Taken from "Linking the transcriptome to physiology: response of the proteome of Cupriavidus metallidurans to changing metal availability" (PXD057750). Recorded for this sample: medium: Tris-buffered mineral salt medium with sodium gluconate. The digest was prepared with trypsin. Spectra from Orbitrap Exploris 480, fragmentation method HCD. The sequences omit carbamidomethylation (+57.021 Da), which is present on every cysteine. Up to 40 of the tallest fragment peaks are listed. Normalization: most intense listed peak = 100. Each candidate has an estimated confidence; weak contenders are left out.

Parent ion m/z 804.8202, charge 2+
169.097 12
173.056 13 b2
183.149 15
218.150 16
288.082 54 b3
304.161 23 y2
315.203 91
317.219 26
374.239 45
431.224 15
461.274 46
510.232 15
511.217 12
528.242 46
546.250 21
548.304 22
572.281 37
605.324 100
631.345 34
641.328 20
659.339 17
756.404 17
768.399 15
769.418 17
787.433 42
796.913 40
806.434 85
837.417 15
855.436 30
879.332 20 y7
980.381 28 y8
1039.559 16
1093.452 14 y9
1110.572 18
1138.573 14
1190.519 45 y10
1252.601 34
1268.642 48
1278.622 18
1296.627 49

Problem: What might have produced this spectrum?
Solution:
1. DGDMPLTTEDDDER (prob. 0.99)

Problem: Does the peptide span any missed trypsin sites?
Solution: No.

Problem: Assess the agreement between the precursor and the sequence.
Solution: The error is +0.1 ppm, given a calculated m/z of 804.8201.

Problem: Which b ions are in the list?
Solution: b2 and b3.